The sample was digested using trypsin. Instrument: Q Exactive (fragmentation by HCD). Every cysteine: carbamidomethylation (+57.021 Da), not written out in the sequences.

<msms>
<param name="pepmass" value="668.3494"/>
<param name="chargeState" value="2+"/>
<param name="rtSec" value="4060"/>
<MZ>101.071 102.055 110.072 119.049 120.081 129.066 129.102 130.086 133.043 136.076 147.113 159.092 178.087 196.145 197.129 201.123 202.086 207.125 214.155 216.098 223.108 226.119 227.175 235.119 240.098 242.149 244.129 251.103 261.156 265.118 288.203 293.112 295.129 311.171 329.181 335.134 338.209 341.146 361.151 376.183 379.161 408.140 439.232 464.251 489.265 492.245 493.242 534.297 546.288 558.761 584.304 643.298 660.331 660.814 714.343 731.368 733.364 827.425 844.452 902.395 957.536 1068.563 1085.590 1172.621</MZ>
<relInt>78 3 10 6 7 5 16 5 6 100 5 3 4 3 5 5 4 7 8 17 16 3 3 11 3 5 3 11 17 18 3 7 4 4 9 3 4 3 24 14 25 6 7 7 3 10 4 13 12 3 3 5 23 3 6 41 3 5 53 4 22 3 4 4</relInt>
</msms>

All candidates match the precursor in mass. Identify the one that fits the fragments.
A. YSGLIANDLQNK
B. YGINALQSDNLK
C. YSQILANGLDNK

The answer is YSQILANGLDNK, option C.

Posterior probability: 99%
Peak labels:
101.07: Q immonium
129.10: y1-H2O
130.09: y1-NH3
136.08: Y immonium
147.11: y1
214.16: internal-QI-CO
216.10: internal-SQ
223.11: a2
227.18: internal-IL
242.15: internal-QI
244.13: y2-NH3
251.10: b2
261.16: y2
311.17: internal-SQI-H2O
329.18: internal-SQI
361.15: b3-H2O
376.18: y3
379.16: b3
464.25: a4
489.27: y4
492.25: b4
534.30: y10-H2O²⁺
546.29: y5
643.30: y6-NH3
660.33: y6
714.34: y7-NH3
731.37: y7
827.43: y8-NH3
844.45: y8
957.54: y9
1068.56: y10-NH3
1085.59: y10
1172.62: y11